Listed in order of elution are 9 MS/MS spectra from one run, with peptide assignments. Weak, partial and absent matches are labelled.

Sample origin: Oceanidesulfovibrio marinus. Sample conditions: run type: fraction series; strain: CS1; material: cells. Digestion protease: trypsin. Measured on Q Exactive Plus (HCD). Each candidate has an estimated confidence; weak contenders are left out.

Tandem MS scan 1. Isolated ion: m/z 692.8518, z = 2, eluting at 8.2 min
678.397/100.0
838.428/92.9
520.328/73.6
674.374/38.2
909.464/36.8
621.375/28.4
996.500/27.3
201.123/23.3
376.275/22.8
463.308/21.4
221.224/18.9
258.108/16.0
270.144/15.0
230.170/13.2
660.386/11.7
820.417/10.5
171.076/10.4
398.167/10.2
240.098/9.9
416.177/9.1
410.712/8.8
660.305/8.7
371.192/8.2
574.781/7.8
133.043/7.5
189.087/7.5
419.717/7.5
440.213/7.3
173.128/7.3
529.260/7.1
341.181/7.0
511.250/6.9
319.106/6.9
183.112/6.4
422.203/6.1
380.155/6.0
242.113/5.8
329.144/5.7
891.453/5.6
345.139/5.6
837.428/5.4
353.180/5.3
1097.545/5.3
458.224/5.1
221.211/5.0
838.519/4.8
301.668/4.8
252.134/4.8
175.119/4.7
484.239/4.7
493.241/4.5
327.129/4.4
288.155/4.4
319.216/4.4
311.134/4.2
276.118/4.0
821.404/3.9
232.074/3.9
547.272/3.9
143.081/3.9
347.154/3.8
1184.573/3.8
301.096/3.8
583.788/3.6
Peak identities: imm C(cam) 133.04, int. ST-18 171.08, a2 173.13, b2-18 183.11, int. ST 189.09, b2 201.12, intact tag 230.17, int. AC[+57.0215] 232.07, int. SST-18 258.11, b3-18 270.14, int. SST 276.12, b3 288.16, int. SAC[+57.0215]-18 301.10, int. SAC[+57.0215] 319.11, int. STSA 347.15, b4-18 371.19, y1 376.28, y6-18(2+) 410.71, y6(2+) 419.72, b5-18 458.22, y2 463.31, y3 520.33, b6-18 529.26, b6 547.27, y10-18(2+) 583.79, y4 621.38, y5-18 660.39, y5 678.40, y6-18 820.42, y6-17 821.40, y6 838.43, y7-18 891.45, y7 909.46, y8 996.50, y9 1097.55, y10 1184.57
Best candidate: LSSTSAC[+57.0215]GTGSK[+229.1629] (99%)
Molecular formula: C52[13C]4H98N15[15N]O22S
Calculated monoisotopic mass: 1383.6867 Da
Share of listed intensity explained: 74%
Bonds covered: 10 of 11
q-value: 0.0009
Order taken from the database: L1-S2

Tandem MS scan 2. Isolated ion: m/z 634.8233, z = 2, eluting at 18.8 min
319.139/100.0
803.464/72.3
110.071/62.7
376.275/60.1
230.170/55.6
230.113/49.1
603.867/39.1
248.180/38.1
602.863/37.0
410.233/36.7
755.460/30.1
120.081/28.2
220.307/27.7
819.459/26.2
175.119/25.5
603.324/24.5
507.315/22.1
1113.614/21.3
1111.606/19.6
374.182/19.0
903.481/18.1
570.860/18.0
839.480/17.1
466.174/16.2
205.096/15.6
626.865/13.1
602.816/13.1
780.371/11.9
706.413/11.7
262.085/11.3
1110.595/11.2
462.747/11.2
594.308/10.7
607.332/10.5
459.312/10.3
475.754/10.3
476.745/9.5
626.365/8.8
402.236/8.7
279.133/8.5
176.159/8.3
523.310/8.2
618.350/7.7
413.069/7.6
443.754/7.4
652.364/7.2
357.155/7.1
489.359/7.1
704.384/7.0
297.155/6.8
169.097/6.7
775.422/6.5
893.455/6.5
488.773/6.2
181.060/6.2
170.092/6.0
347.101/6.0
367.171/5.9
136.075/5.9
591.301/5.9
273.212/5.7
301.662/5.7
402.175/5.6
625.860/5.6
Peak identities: imm F 120.08, b2 205.10, intact tag 230.17, int. PAQ 297.16, b3 319.14, y1 376.28, b4-64 402.18, y5(2+) 402.24, y6-64(2+) 443.75, b4 466.17, y6(2+) 475.75, y2 507.32, precursor-64(2+) 602.82, y3-17 618.35, y4 706.41, y5 803.46
Best candidate: FGNM[+15.9949]PAQMK[+229.1629] (98%)
Molecular formula: C52[13C]4H90N13[15N]O15S2
Calculated monoisotopic mass: 1267.6256 Da
Share of listed intensity explained: 37%
Bonds covered: 6 of 8
Order taken from the database: F1-G2, A6-Q7

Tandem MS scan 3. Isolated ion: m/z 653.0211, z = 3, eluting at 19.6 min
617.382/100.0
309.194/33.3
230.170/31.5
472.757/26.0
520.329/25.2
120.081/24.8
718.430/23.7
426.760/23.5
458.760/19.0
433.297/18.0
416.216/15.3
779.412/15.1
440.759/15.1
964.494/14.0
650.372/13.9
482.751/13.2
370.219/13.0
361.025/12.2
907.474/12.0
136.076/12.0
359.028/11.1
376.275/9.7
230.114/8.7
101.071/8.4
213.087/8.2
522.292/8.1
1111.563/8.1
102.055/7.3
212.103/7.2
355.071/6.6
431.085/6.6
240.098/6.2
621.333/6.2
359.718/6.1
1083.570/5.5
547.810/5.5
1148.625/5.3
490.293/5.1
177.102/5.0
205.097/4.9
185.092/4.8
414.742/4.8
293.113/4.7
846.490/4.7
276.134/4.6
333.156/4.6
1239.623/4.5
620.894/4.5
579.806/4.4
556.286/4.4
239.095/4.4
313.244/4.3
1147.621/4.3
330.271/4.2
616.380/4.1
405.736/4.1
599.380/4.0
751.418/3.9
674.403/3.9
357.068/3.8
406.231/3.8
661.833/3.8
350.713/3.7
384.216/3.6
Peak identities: imm Q 101.07, imm E 102.06, imm F 120.08, imm Y 136.08, int. GF-28 177.10, int. PS 185.09, int. GF 205.10, int. QT-18 212.10, int. QT 230.11, intact tag 230.17, int. FQ 276.13, int. YE 293.11, y4(2+) 309.19, a1 330.27, int. QGF 333.16, y5-18(2+) 350.71, y5(2+) 359.72, y1 376.28, y6-18(2+) 414.74, y2 433.30, b6(2+) 482.75, y3 520.33, b7(2+) 556.29, y4 617.38, b3 650.37, b9-18(2+) 661.83, y5 718.43, a4 751.42, b4 779.41, y6 846.49, b5 907.47, b6 964.49, a7 1083.57, b7 1111.56, b8 1239.62
Best candidate: K[+229.1629]YEEQGFQTPSGK[+229.1629] (98%)
Molecular formula: C82[13C]8H139N19[15N]2O27
Calculated monoisotopic mass: 1956.0358 Da
Share of listed intensity explained: 66%
Bonds covered: 10 of 12
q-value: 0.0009
Protein match: Dehydrogenase (E8L03_11100, A0ABX6NL14)
Protein positions: 525-537
Protein's organism: Oceanidesulfovibrio marinus
Order taken from the database: K1-E3

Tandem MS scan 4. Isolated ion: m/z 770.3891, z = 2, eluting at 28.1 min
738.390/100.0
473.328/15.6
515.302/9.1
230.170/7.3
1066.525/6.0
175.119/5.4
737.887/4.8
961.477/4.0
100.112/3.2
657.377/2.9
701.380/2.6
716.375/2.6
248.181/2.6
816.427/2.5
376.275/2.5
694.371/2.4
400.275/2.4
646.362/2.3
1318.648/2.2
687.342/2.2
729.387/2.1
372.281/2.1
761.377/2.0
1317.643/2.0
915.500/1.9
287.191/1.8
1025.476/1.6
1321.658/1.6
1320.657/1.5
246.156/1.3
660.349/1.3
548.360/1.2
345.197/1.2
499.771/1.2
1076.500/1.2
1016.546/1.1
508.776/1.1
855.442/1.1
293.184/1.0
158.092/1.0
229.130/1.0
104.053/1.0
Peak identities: imm M 104.05, y1-17 158.09, y1 175.12, y2-17 229.13, intact tag 230.17, y2 246.16, b1 287.19, a2 372.28, b2 400.28, b3 515.30, y6-64 660.35, precursor-64(2+) 738.39, precursor-18(2+) 761.38, b6 816.43, b7 915.50, y9-64 961.48, b8 1016.55, y9 1025.48, y10-64 1076.50
Best candidate: [+229.1629]-GIDTAEVTM[+15.9949]MAR (60%); alternatively [+229.1629]-GIDTAEVTMM[+15.9949]AR (40%)
Positional isomers that this scan does not fully resolve.
Protein match: (Fe-S)-binding protein (DQK91_17340, A0A6P1ZEM3)
Protein positions: 174-185
Protein's organism: Oceanidesulfovibrio marinus

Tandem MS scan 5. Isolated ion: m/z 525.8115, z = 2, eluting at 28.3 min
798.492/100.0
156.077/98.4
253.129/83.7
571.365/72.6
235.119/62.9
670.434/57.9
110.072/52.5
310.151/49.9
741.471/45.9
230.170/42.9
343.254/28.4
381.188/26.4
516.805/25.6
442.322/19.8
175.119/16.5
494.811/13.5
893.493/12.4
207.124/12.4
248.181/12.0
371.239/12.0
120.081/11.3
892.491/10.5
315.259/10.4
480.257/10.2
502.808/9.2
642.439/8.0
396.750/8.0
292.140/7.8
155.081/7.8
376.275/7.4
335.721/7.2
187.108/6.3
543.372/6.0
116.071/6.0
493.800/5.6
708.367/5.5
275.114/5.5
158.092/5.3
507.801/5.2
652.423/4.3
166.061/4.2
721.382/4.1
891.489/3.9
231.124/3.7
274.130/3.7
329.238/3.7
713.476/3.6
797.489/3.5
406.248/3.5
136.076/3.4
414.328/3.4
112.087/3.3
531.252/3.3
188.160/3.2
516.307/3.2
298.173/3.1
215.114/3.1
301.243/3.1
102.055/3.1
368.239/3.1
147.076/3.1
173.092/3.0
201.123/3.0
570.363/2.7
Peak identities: imm E 102.06, imm H 110.07, int. GP 155.08, y1 156.08, intact tag 230.17, y2-18 235.12, y2 253.13, y3-18 292.14, y3 310.15, a1 315.26, b1 343.25, y4 381.19, a2 414.33, b2 442.32, y5 480.26, precursor-18(2+) 516.81, a3 543.37, b3 571.37, a4 642.44, b4-18 652.42, b4 670.43, y7 708.37, a5 713.48, b5 741.47, b6 798.49
Best candidate: [+229.1629]-LVEVAGPH (99%)
Molecular formula: C45[13C]4H80N11[15N]O13
Calculated monoisotopic mass: 1049.6072 Da
Share of listed intensity explained: 78%
Bonds covered: 7 of 7
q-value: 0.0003
Order taken from the database: none

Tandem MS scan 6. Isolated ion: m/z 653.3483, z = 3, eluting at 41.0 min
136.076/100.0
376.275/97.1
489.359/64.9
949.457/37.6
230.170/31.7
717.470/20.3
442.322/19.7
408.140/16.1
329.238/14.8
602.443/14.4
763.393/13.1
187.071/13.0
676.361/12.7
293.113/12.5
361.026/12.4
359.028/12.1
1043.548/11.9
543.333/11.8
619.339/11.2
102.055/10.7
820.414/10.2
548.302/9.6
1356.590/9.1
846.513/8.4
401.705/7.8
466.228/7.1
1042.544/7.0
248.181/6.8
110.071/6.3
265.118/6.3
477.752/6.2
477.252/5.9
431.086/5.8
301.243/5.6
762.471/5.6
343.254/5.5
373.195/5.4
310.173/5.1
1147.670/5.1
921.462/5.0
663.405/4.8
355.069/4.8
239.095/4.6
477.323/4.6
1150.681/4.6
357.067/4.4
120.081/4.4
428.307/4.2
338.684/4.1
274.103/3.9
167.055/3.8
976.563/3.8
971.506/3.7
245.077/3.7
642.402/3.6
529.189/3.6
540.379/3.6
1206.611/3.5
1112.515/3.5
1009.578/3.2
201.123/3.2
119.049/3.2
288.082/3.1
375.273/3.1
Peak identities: imm E 102.06, imm F 120.08, imm Y 136.08, int. GE 187.07, intact tag 230.17, int. ED 245.08, int. EY-28 265.12, int. SGE 274.10, int. EY 293.11, y1 376.28, int. YED 408.14, y2 489.36, b3 548.30, y3 602.44, b4 619.34, b5 676.36, y4 717.47, b6 763.39, b7 820.41, y5 846.51, a8 921.46, b8 949.46, y6 1009.58, b9 1112.52, b11 1356.59
Best candidate: [+229.1629]-GFNAGSGEYEDLIK[+229.1629] (99%)
Molecular formula: C82[13C]8H138N18[15N]2O28
Calculated monoisotopic mass: 1957.0199 Da
Share of listed intensity explained: 68%
Bonds covered: 11 of 13
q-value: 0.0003
Protein match: Chaperonin GroEL (groL, A0A6P1ZMB9)
Protein positions: 477-490
Protein's organism: Oceanidesulfovibrio marinus
Order taken from the database: G1-N3

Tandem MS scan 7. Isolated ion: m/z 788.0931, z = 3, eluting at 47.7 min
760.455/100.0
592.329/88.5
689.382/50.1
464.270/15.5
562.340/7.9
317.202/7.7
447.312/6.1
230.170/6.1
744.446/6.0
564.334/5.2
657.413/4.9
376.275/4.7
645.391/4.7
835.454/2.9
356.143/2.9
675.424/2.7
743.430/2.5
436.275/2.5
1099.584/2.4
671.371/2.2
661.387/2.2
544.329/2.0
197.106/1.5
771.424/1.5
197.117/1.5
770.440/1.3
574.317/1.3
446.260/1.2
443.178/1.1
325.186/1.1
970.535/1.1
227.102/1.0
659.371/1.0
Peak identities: intact tag 230.17, y1 376.28, y2 447.31, b3 544.33, y3 562.34, b4 657.41, y4 675.42, b5 744.45, y5 835.45, b7 970.54, b8 1099.58
Best candidate: [+229.1629]-TNVISPEELTDVC[+57.0215]LN[+0.9840]AK[+229.1629] (90%)
Molecular formula: C96[13C]8H174N22[15N]2O35S
Calculated monoisotopic mass: 2361.2503 Da
Share of listed intensity explained: 14%
Bonds covered: 10 of 16
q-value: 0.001
Order taken from the database: T1-V3, P6-E7, L9-V12

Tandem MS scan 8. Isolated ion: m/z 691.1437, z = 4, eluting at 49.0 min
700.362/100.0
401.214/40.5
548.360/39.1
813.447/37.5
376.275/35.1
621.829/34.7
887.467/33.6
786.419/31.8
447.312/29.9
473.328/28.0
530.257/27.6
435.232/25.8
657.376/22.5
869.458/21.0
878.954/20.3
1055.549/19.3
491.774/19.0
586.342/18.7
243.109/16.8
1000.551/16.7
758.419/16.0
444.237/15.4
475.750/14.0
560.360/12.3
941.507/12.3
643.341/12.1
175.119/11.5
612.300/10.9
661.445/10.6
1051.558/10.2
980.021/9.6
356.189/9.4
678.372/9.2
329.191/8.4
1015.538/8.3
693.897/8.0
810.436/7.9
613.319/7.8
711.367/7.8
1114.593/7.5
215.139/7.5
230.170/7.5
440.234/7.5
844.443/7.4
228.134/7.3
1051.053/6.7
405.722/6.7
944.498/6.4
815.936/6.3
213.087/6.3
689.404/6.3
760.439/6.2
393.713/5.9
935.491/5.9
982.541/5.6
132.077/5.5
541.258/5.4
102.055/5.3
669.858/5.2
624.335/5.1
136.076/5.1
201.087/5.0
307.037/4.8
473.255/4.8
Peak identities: imm E 102.06, intact tag 230.17, y1 376.28, y2 447.31, y3 548.36, y4 661.45, b8(2+) 693.90, b9(2+) 758.42, b10(2+) 815.94, b11(2+) 844.44, b12-18(2+) 878.95, b13-18(2+) 935.49, b13(2+) 944.50, b14(2+) 980.02, b15(2+) 1015.54, b16(2+) 1051.05, b16(2+)+i 1051.56
Best candidate: [+229.1629]-EELDK[+229.1629]ELAEN[+0.9840]GSIAAALTAK[+229.1629] (95%)
Molecular formula: C112[13C]12H208N25[15N]3O41
Calculated monoisotopic mass: 2760.5365 Da
Share of listed intensity explained: 24%
Bonds covered: 11 of 19
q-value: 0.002
Order taken from the database: E1-A8, S12-I13

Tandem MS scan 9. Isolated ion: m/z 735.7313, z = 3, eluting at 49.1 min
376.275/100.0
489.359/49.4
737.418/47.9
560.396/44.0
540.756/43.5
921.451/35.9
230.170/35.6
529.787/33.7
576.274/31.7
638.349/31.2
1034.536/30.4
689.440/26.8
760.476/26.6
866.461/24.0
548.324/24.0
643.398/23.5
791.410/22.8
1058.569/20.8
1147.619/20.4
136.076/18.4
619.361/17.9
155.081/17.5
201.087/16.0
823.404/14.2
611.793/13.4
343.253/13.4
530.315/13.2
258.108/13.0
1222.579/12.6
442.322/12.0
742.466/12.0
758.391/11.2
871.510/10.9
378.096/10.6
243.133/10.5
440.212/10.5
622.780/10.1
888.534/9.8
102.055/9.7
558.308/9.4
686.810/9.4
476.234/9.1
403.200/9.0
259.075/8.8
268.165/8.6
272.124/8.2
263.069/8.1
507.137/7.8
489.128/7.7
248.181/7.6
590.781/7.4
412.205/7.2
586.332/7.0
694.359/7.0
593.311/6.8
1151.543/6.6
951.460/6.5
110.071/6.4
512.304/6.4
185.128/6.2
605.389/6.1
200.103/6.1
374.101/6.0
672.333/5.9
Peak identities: imm E 102.06, imm Y 136.08, intact tag 230.17, int. LPG 268.17, b1 343.25, y1 376.28, int. PGLGD 440.21, y9(2+) 529.79, y3-18 530.32, y3 548.32, y4 619.36, b5 758.39, y6 791.41, b6 921.45, b7 1034.54, y9 1058.57, b8 1147.62
Best candidate: [+229.1629]-LNEN[+0.9840]GYILPGLGDAGDK[+229.1629] (95%)
Molecular formula: C92[13C]8H159N21[15N]2O32
Calculated monoisotopic mass: 2204.1731 Da
Share of listed intensity explained: 38%
Bonds covered: 9 of 16
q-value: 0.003
Protein match: Uracil phosphoribosyltransferase (upp, A0A6P1ZEZ9)
Protein positions: 186-202
Protein's organism: Oceanidesulfovibrio marinus
Order taken from the database: N2-G5, P9-L11, G12-D13, G15-D16